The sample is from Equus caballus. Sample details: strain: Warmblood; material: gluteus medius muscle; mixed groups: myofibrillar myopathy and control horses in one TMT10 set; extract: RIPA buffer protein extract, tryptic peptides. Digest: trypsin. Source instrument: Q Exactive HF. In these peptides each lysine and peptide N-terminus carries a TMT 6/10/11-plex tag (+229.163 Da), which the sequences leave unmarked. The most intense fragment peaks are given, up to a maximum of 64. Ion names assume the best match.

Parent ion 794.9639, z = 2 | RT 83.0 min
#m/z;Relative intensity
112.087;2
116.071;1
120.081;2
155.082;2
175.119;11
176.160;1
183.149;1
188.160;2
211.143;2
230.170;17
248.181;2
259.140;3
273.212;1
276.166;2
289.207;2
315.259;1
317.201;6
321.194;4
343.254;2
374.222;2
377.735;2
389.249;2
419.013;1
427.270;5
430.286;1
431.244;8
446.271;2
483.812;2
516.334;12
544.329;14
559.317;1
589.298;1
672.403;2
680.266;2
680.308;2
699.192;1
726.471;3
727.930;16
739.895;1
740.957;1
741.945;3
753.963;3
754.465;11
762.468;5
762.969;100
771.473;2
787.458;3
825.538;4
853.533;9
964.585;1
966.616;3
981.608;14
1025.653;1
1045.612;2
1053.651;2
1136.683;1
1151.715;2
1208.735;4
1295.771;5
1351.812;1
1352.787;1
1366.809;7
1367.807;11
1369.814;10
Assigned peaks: [(175.119, "y1 +R"), (276.166, "y2 +T"), (389.249, "y3 +L"), (1045.612, "y9"), (317.201, "b1 +S"), (374.222, "b2 +G"), (431.244, "b3 +G"), (544.329, "b4 +L"), (754.465, "b6 +PL"), (853.533, "b7 +V"), (966.616, "b8 +L"), (1053.651, "b9 +S"), (259.140, "y2-NH3"), (559.317, "y5-CH4SO"), (672.403, "y6-CH4SO"), (771.473, "y7-CH4SO"), (981.608, "y9-CH4SO"), (1151.715, "y11-CH4SO"), (1208.735, "y12-CH4SO"), (1136.683, "b10-CH4SO"), (289.207, "a1"), (516.334, "a4"), (726.471, "a6"), (825.538, "a7"), (1025.653, "a9"), (762.969, "p-CH4SO++"), (112.087, "R-NH3 immonium"), (230.170, "whole tag")]
Shortlist:
- SGGLPLVLSM[Oxidation]LTR, almost certain, 99%
Elemental formula: C67[13C]4H126N17[15N]O20S
Intensity explained: 69%
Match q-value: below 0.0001